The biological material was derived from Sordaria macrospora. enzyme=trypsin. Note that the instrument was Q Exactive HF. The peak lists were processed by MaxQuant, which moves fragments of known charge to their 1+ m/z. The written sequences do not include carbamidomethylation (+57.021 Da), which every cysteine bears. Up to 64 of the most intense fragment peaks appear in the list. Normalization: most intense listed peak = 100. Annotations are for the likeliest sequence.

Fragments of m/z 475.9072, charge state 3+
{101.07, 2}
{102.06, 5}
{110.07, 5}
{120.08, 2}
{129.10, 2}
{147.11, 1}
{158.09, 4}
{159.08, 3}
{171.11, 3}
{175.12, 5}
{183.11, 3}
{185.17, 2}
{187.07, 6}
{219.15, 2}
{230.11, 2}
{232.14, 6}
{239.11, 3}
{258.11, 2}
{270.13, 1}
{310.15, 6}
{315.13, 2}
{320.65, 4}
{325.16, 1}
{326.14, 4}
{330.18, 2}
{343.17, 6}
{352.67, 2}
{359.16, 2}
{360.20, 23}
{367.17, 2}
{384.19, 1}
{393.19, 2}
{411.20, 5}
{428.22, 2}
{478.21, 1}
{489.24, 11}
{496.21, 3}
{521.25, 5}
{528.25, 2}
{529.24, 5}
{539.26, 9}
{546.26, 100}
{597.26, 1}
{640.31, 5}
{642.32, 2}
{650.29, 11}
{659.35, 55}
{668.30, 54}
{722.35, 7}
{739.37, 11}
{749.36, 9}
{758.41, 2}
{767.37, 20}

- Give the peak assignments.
  101.07 imm(Q) | 102.06 imm(E) | 110.07 imm(H) | 158.09 y1-NH3 | 159.08 int(GE-CO) | 171.11 int(LG) | 175.12 y1 | 187.07 int(GE) | 230.11 int(TQ) | 232.14 y2 | 239.11 int(TH) | 258.11 int(QE) | 270.13 b5^2 | 310.15 b3 | 315.13 int(GEQ) | 326.14 b6-NH3^2 | 330.18 y6^2 | 343.17 y3-NH3 | 359.16 int(TQE) | 360.20 y3 | 367.17 int(HTQ) | 384.19 b7^2 | 393.19 b4-H2O | 411.20 b4 | 489.24 y4 | 496.21 int(HTQE) | 521.25 b5-H2O | 528.25 y5-H2O | 529.24 y5-NH3 | 539.26 b5 | 546.26 y5 | 640.31 a6 | 642.32 y6-NH3 | 650.29 b6-H2O | 659.35 y6 | 668.30 b6 | 739.37 a7 | 749.36 b7-H2O | 758.41 y7 | 767.37 b7

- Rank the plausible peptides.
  {"ATHTQEVLGEQGR": 0.99}

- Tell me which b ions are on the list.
  b3, b4, b5, b6 and b7.